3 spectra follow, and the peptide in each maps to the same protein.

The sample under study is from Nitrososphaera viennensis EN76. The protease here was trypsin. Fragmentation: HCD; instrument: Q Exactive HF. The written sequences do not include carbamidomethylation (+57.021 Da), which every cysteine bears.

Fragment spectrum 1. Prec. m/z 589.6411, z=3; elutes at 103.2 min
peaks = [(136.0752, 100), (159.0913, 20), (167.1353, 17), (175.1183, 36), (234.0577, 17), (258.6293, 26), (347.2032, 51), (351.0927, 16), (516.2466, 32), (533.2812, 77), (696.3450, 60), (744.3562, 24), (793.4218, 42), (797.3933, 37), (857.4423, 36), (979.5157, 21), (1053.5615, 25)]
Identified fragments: 175.1183 y1+, 347.2032 y3+, 533.2812 y4+, 696.3450 y5+, 797.3933 y6+, 516.2466 b5+, 857.4423 b8+, 258.6293 y4-NH3++, 1053.5615 b10-H2O+, 136.0752 immonium Y, 159.0913 immonium W
Interpretation: IPSAM(ox)LLDLTYWATR, 0.95

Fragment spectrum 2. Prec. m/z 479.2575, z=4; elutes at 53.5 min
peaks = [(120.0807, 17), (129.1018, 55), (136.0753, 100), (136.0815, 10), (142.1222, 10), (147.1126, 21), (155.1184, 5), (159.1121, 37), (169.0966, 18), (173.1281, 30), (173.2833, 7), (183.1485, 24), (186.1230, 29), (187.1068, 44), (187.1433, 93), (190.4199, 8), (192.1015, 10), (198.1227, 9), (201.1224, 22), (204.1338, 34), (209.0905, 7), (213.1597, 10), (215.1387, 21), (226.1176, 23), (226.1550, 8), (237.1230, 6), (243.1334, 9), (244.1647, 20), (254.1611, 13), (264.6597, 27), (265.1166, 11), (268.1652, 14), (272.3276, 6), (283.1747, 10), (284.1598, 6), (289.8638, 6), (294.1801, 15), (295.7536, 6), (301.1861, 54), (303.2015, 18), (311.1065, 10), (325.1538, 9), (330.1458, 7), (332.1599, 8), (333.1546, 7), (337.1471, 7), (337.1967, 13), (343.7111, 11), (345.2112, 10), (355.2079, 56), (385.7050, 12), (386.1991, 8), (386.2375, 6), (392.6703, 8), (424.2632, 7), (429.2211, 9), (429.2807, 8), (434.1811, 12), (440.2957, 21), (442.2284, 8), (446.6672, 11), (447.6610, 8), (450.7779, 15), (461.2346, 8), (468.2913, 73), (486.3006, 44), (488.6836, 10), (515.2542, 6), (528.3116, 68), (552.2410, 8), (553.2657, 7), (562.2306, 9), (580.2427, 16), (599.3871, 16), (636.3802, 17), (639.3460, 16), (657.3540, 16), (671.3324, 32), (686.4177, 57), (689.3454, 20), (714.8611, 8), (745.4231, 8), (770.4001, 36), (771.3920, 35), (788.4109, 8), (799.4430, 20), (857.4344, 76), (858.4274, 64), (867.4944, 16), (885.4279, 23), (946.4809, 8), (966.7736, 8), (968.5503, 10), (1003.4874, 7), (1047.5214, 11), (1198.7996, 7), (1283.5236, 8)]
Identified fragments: 147.1126 y1+, 204.1338 y2+, 303.2015 y3+, 528.3116 y5+, 264.6597 y5++, 657.3540 y6+, 867.4944 y8+, 254.1611 b2+, 355.2079 b3+, 468.2913 b4+, 283.1747 b5++, 636.3802 b6+, 799.4430 b7+, 946.4809 b8+, 1047.5214 b9+, 129.1018 y1-H2O+, 186.1230 y2-H2O+, 187.1068 y2-NH3+, 639.3460 y6-H2O+, 714.8611 y13-H2O++, 337.1967 b3-H2O+, 440.2957 a4+, 332.1599 int(PAY), 580.2427 int(PAYM(ox)T), 136.0753 immonium Y
Interpretation: RPTLPAYM(ox)TPIEPQVGK, 0.99

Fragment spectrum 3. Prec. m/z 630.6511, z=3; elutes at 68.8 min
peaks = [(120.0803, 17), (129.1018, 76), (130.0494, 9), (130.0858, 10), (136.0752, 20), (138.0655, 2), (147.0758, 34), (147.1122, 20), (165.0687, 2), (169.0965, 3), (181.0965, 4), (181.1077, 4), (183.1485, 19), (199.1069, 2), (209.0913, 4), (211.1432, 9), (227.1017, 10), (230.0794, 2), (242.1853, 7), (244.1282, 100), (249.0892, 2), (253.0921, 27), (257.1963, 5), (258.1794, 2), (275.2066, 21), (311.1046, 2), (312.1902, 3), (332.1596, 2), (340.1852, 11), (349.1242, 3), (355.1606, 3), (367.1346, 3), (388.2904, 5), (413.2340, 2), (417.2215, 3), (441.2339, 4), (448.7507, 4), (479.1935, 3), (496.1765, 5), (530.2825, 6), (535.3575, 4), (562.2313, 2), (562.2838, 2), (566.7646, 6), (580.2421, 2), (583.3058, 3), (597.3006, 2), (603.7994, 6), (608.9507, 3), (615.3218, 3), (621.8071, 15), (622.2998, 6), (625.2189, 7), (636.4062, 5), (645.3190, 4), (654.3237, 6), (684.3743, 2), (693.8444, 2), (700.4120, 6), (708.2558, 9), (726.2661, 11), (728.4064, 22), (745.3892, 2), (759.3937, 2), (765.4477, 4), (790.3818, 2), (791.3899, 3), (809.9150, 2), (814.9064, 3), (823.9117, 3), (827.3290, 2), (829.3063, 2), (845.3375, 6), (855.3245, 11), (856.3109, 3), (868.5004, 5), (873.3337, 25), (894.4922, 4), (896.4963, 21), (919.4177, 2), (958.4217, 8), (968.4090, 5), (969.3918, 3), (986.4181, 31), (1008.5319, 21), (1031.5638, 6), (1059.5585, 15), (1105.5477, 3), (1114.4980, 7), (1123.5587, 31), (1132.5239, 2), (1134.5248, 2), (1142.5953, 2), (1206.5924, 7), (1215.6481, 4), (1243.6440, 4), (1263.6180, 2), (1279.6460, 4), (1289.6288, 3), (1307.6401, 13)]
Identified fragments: 147.0758 y1+, 244.1282 y2+, 583.3058 y5+, 417.2215 b3+, 615.3218 b5+, 728.4064 b6+, 413.2340 b7++, 896.4963 b8+, 448.7507 b8++, 1059.5585 b9+, 530.2825 b9++, 1206.5924 b10+, 603.7994 b10++, 1307.6401 b11+, 654.3237 b11++, 759.3937 b13++, 823.9117 b14++, 130.0494 y1-NH3+, 227.1017 y2-NH3+, 355.1606 y3-H2O+, 1142.5953 b10-CH4SO+, 1243.6440 b11-CH4SO+, 1289.6288 b11-H2O+, 645.3190 b11-H2O++, 693.8444 b12-H2O++, 814.9064 b14-H2O++, 700.4120 a6+, 868.5004 a8+, 1031.5638 a9+, 1279.6460 a11+, 312.1902 int(PTL), 332.1596 int(PAY), 340.1852 int(PIE), 441.2339 int(TPIE), 479.1935 int(PAYM(ox)), 580.2421 int(PAYM(ox)T), 136.0752 immonium Y
Interpretation: YPRPTLPAYM(ox)TPIEPQ, 0.99

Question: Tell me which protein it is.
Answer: Ammonia-monooxygenase subunit A (amoA, F4N9Y5).

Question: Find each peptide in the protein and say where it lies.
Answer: IPSAMLLDLTYWATR (103-117), YPRPTLPAYMTPIEPQ (156-171), RPTLPAYMTPIEPQVGK (158-174).

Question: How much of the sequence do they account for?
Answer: A total of 34 of 216 residues (16%).